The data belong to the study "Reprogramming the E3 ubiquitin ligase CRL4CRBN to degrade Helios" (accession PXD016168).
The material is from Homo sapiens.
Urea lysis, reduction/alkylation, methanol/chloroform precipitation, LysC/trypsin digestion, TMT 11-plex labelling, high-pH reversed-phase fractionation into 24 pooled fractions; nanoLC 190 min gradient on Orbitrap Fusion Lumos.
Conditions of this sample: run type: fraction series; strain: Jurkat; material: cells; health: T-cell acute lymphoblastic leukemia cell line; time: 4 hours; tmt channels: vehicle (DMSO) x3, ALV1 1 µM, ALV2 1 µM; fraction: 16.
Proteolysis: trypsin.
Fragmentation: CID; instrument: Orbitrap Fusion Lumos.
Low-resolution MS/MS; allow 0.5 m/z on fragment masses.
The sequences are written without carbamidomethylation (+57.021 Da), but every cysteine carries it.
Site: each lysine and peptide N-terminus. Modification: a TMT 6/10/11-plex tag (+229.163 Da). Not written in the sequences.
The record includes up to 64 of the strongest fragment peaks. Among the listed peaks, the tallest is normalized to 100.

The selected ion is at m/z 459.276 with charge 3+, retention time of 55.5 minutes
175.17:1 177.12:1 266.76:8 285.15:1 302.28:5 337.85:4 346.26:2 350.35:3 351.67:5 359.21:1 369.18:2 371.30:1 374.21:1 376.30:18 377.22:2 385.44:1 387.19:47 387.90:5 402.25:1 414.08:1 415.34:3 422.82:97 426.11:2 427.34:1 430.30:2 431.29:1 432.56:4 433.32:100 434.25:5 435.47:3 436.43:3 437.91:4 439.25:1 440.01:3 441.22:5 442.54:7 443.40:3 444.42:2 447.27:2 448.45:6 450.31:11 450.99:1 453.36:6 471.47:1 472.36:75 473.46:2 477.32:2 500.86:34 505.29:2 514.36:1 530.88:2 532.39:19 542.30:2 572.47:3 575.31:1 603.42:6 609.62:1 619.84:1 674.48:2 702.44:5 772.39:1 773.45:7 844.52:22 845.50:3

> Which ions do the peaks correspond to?
376.30 (y1+ +K), 433.32 (y2+ +G), 532.39 (y3+ +V), 266.76 (y3++), 674.48 (y5+ +AA), 337.85 (y5++), 702.44 (b4+), 351.67 (b4++), 844.52 (b6+ +AA), 422.82 (b6++), 472.36 (b7++ +V), 500.86 (b8++ +G), 415.34 (y2-H2O+), 387.19 (b5++ or y6++), 377.22 (y1+ isotope), 434.25 (y2+ isotope), 845.50 (b6+ isotope)

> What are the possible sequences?
NCVVAAVGK
Estimated confidence: 0.99
Also possible: nothing close